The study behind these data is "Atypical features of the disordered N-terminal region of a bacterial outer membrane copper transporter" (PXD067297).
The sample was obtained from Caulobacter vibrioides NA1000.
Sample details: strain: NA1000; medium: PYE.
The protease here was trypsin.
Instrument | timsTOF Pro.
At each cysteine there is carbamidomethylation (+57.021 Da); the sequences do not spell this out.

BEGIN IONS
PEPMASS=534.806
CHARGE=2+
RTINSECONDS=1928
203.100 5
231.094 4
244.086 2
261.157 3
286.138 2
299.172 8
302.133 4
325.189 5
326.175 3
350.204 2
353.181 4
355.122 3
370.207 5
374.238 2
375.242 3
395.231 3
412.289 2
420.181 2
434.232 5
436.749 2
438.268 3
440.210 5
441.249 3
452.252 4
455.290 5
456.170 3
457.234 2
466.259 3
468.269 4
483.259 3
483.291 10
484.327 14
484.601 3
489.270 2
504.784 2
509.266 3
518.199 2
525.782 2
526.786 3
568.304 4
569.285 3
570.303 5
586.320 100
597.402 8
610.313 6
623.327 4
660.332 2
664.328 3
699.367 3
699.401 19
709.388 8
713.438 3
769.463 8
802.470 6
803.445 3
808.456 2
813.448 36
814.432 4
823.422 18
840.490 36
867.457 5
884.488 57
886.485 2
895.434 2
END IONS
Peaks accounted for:
y2	261.157
y3	374.238
y4	489.270
y5	586.320
y6	699.401
y6²⁺	350.204
y7	813.448
y8	884.488
b4	370.207
b5	483.291
b8	808.456
y5-H2O	568.304
y5-NH3	569.285
y8-NH3	867.457
y8-NH3²⁺	434.232
b4-NH3	353.181
b5-NH3	466.259
internal LAN	299.172
internal NLP	325.189
Peptide call: ALANLPDINK, probability 0.99
Formula: C47H81N13O15
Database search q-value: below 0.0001
From protein: FAD-linked oxidoreductase (CCNA_01277, A0A0H3C651)
Position in protein: 141-150
Stretches of unproven order: A1-L2, N9-K10